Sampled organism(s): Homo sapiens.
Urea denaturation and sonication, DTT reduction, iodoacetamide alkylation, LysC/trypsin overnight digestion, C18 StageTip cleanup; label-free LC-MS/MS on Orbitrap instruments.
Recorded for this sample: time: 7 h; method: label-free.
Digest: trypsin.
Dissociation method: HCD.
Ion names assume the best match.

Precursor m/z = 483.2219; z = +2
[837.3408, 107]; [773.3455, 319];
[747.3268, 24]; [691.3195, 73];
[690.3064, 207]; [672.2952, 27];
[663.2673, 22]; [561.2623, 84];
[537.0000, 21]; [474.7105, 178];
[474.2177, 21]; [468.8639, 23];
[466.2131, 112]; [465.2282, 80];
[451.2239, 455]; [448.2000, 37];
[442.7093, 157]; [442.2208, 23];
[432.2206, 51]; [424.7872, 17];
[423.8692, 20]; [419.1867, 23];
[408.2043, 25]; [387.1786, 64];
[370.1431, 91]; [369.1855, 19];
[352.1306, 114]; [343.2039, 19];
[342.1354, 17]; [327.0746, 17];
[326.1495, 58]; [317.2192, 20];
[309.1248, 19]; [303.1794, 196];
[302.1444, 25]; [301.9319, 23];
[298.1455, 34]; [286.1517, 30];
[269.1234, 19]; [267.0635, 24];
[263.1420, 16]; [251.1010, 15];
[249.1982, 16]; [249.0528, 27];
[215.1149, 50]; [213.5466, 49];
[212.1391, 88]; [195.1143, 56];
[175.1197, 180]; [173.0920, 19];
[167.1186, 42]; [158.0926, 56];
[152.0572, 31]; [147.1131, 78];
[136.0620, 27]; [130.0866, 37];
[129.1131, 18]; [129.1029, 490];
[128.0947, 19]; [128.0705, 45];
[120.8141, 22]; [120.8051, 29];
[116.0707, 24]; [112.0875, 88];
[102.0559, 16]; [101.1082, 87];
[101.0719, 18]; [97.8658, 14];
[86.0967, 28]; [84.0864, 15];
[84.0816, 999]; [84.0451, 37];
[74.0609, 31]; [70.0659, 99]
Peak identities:
- 175.1197: y(1)
- 303.1794: y(2)
- 432.2206: y(3)
- 561.2623: y(4)
- 690.3064: y(5)
- 837.3408: y(6)
- 663.2673: b(5)
- 158.0926: y(1)-NH3
- 286.1517: y(2)-NH3
- 672.2952: y(5)-H2O
- 773.3455: y(6)-CH4SO
- 212.1391: b(2)-CH4SO
- 101.1082: a(1)
- 451.2239: prec-CH4SO 2+
- 474.2177: prec-H2O 2+
- 474.7105: prec-NH3 2+
- 84.0451: Imm-E-H2O
- 84.0816: Imm-K-NH3
- 101.0719: Imm-Q
- 102.0559: Imm-E
- 112.0875: Imm-R-NH3
- 129.1131: Imm-R
Suggested sequence: KM[Oxidation]EEEQR, almost certain, 99%
Formula: C37H64N12O16S
Calculated mass: 964.4284 Da
Precursor mass error: +0.9 ppm
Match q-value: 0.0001
Species: Homo sapiens
Neutral mass: 964.429 Da
Order not shown by the fragments: none